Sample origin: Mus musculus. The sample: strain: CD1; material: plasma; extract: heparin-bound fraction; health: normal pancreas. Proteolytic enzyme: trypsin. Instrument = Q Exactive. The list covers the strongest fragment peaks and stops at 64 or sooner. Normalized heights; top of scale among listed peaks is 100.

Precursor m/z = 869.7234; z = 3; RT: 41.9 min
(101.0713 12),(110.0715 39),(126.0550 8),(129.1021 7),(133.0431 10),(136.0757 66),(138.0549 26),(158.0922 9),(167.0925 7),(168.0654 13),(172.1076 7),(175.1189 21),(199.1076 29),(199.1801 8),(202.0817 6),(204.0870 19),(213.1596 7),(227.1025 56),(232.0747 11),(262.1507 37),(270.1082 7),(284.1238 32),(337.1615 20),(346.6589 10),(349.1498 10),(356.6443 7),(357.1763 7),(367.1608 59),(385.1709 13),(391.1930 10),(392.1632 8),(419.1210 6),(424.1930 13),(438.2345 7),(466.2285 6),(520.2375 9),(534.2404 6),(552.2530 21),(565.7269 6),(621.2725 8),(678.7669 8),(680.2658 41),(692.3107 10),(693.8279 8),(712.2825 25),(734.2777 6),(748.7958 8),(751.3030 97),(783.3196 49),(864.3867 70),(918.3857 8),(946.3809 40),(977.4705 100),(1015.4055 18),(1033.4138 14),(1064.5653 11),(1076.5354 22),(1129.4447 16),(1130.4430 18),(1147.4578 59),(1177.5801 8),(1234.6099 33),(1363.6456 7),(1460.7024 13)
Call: [Carbamidomethyl]-AAHSQC[Carbamidomethyl]AYSNPEGTVLLAC[Carbamidomethyl]EESR
ID confidence: 0.65
Competing matches: AAH[Carbamidomethyl]SQC[Carbamidomethyl]AYSNPEGTVLLAC[Carbamidomethyl]EESR, probability 0.05; something else, probability 0.30
The site of the modification is ambiguous.
Precursor neutral mass: 2606.148 Da
Interpreted peaks under the best match: 175.1189: y1, 262.1507: y2, 391.1930: y3, 520.2375: y4, 680.2658: y5, 751.3030: y6, 864.3867: y7, 977.4705: y8, 1076.5354: y9, 1177.5801: y10, 1234.6099: y11, 1363.6456: y12, 1460.7024: y13, 337.1615: b3, 424.1930: b4, 552.2530: b5, 712.2825: b6, 356.6443: b6++, 783.3196: b7, 392.1632: b7++, 946.3809: b8, 1033.4138: b9, 1147.4578: b10, 158.0922: y1-NH3, 734.2777: y6-NH3, 534.2404: b5-H2O, 1015.4055: b9-H2O, 1129.4447: b10-H2O, 678.7669: b12-NH3++, 101.0713: a1, 172.1076: a2, 918.3857: a8, 199.1076: PE-CO internal, 202.0817: SN internal, 213.1596: VL internal, 227.1025: PE internal, 232.0747: C[Carbamidomethyl]A internal, 284.1238: PEG internal, 385.1709: PEGT internal, 419.1210: C[Carbamidomethyl]EE internal, 110.0715: immonium H, 133.0431: immonium C(cam), 136.0757: immonium Y, 1130.4430: b10-H2O iso1